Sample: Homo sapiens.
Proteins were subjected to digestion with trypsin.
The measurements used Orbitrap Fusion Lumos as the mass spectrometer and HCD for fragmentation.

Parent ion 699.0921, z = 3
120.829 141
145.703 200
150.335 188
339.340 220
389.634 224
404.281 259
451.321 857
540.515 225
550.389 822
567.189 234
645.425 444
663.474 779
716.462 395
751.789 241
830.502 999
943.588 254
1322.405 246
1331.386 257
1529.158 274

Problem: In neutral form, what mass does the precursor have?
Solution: Evaluating 3 × (m/z − 1.00728) gives 2094.254 Da.

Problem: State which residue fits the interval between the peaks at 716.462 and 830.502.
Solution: Measured gap 114.040 versus residue mass 114.043: a match to asparagine (N).

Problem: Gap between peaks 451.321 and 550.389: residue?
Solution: Between the peaks lies a gap of 99.068, matching valine (V), for which the residue mass is 99.068.

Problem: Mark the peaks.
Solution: 451.321 y1 +K[TMTpro] | 550.389 y2 +V | 663.474 y3 +I | 404.281 b1 +[TMTpro]-V | 645.425 b3 +LQ | 716.462 b4 +A | 830.502 b5 +N | 943.588 b6 +I

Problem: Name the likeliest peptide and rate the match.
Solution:
1. [TMTpro]-VLQANISDTSVIVK[TMTpro] | 0.99

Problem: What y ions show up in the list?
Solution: y1, y2 and y3.